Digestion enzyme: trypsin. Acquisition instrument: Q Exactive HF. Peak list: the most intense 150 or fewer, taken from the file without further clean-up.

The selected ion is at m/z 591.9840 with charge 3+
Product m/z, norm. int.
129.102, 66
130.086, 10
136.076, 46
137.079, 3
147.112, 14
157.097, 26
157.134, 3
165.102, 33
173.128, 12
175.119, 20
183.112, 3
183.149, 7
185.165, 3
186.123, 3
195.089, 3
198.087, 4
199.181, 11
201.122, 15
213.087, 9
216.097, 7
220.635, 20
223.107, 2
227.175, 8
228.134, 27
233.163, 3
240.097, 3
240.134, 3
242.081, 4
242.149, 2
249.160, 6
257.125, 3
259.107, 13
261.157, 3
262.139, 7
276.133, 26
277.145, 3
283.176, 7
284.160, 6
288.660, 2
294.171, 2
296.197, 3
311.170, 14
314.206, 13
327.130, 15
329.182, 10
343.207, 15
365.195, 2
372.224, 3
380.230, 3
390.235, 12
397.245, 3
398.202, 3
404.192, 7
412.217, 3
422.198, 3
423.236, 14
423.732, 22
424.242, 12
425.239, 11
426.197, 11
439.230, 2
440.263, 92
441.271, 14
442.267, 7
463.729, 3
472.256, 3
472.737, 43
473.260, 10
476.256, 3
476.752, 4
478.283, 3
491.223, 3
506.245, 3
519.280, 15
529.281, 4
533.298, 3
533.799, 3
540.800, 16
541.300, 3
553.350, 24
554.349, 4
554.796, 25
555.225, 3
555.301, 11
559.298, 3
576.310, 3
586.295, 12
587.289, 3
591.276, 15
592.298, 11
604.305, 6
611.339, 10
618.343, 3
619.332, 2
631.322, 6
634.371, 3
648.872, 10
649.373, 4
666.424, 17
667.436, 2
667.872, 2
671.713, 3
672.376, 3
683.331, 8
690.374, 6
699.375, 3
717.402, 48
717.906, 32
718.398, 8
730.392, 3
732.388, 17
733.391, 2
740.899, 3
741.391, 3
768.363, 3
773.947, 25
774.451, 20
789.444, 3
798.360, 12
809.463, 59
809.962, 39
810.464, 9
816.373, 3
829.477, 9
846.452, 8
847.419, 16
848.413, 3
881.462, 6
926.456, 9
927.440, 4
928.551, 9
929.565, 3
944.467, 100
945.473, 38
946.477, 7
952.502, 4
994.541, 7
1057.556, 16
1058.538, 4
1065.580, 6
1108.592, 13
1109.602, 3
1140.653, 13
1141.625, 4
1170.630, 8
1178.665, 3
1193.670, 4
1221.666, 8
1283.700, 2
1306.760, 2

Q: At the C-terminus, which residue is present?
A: K = lysine.

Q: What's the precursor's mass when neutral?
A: Subtract 1.00728 from the m/z and multiply the result by 3: 1772.930 Da.

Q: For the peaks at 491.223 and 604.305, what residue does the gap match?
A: A residue mass of 113.084, that of leucine or isoleucine (L/I), matches the observed gap of 113.082.

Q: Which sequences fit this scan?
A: FQQSILLPDNVEKDK
Match confidence: confident

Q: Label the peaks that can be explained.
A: 147.112: y1; 262.139: y2; 390.235: y3; 519.280: y4; 618.343: y5; 732.388: y6; 847.419: y7; 944.467: y8; 472.737: y8^2+; 1057.556: y9; 529.281: y9^2+; 1170.630: y10; 1283.700: y11; 276.133: b2; 404.192: b3; 491.223: b4; 604.305: b5; 717.402: b6; 129.102: y1-H2O; 130.086: y1-NH3; 372.224: y3-H2O; 926.456: y8-H2O; 927.440: y8-NH3; 463.729: y8-H2O^2+; 740.899: y13-H2O^2+; 259.107: b2-NH3; 586.295: b5-H2O; 587.289: b5-NH3; 699.375: b6-H2O; 576.310: a5; 296.197: int SIL-H2O; 311.170: int QSI-H2O; 314.206: int SIL; 327.130: int PDN; 329.182: int QSI; 426.197: int PDNV; 442.267: int QSIL; 683.331: int PDNVEK; 733.391: y6 M+1; 945.473: y8 M+1; 946.477: y8 M+2
Further peaks fit a co-eluting peptide: GVALHRPDVYLLPPAR (3+), giving 157.097: b2; 175.119: y1; 228.134: b3; 343.207: y3; 440.263: y4; 666.424: y6; 846.452: b8; 1108.592: b10; 1221.666: b11